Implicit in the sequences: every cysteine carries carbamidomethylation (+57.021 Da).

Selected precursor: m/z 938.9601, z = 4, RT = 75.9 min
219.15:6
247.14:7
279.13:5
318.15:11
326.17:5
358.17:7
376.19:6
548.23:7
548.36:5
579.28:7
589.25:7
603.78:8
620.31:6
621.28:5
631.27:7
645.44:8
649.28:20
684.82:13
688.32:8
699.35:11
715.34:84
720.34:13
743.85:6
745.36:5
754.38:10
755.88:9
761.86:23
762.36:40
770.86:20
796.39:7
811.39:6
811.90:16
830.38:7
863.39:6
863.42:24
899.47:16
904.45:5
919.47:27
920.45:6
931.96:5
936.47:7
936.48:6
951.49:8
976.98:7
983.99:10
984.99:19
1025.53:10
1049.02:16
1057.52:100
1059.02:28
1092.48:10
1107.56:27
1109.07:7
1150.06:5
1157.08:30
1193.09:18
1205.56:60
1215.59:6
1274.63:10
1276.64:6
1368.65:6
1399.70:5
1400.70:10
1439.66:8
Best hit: FVEGDTITGGDLYATVFENTLM[Oxidation]NHLVALPPDAMGK (confidence 0.99)
Formula: C167H258N40O54S2; Calculated mass: 3751.8114 Da; Error: -0.0 ppm; Matched intensity: 59%; Bonds covered: 16 of 34; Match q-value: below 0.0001; Protein's organism: Arabidopsis thaliana
What each peak is: {"715.34": "y7", "358.17": "y7 2+", "899.47": "y9 +AL", "919.47": "y17 2+", "983.99": "y18 2+ +E", "1057.52": "y19 2+ +F", "1193.09": "y22 2+ +ATV", "1274.63": "y23 2+ +Y", "1107.56": "y31 3+", "247.14": "b2 +FV", "376.19": "b3 +E", "548.23": "b5 +GD", "649.28": "b6 +T", "762.36": "b7 +I", "863.42": "b8 +T", "1092.48": "b11 +GGD", "1205.56": "b12 +L", "1439.66": "b14 +YA", "318.15": "y3-NH3", "811.39": "y8-NH3", "1025.53": "y19-CH4SO 2+", "1049.02": "y19-NH3 2+", "631.27": "b6-H2O", "219.15": "a2"}

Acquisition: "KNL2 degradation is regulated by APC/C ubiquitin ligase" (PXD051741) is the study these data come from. The sample derives from Arabidopsis thaliana. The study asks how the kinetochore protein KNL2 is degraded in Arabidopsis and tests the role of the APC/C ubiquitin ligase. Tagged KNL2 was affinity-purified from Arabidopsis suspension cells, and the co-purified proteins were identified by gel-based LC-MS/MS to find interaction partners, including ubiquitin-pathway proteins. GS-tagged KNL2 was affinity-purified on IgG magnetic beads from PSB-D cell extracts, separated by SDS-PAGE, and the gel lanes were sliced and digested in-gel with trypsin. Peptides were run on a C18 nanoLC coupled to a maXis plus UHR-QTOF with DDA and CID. The sample: extract: IgG bead affinity purification, in-gel tryptic digest. Protease: trypsin. Instrument of acquisition: maXis.